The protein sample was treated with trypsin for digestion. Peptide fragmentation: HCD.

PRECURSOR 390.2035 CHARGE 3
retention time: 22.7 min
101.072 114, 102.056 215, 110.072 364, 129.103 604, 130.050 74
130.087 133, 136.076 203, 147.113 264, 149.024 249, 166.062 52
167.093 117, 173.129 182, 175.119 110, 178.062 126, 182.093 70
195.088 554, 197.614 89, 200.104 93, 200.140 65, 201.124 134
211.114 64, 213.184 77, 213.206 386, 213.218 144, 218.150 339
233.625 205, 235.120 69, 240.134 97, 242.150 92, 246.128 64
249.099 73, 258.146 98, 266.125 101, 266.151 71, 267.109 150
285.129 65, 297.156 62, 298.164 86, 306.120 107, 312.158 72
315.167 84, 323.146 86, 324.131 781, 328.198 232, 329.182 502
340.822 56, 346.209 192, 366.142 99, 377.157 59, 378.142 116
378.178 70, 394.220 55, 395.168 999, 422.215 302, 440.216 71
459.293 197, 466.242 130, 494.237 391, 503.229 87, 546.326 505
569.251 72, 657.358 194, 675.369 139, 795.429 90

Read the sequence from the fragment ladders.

The neutral mass is 1167.589 Da for the 3+ precursor at m/z 390.2035.

y ions, from the C-terminus, starting at water plus a proton (19.018):
y1 147.113: +128.095 = K
y2 218.150: +71.037 = A
y3 346.209: +128.059 = Q
y4 459.293: +113.084 = L/I
y5 546.326: +87.033 = S
y6 675.369: +129.043 = E
Last y ion to MH+: 493.23 = a gap, left open

The b ladder begins at 1.007 (a proton) and is read from the N-terminus:
b2 195.088: +194.081 = possibly G + H
b3 324.131: +129.043 = E
b4 395.168: +71.037 = A
b5 494.237: +99.069 = V

These steps get as far as <gap 194.081>EAVESLQAK, leaving the gaps open. L = Leu or Ile.

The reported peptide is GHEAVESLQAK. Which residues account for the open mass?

194.081 = GH (calculated 194.080)
Whole peptide: calculated 1167.588 Da, measured 1167.589.

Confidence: near certain, 99%
Identified fragments: 101.072: imm. Q | 102.056: imm. E | 110.072: imm. H | 129.103: y(1)-H2O | 130.087: y(1)-NH3 | 147.113: y(1) | 167.093: a(2) | 195.088: b(2) | 200.104: int QA | 200.140: y(2)-H2O | 201.124: y(2)-NH3 | 218.150: y(2) | 242.150: int LQ | 249.099: int HE-H2O | 267.109: int HE | 306.120: b(3)-H2O | 324.131: b(3) | 328.198: y(3)-H2O | 329.182: y(3)-NH3 | 346.209: y(3) | 377.157: b(4)-H2O | 395.168: b(4) | 459.293: y(4) | 466.242: a(5) | 494.237: b(5) | 546.326: y(5) | 657.358: y(6)-H2O | 675.369: y(6)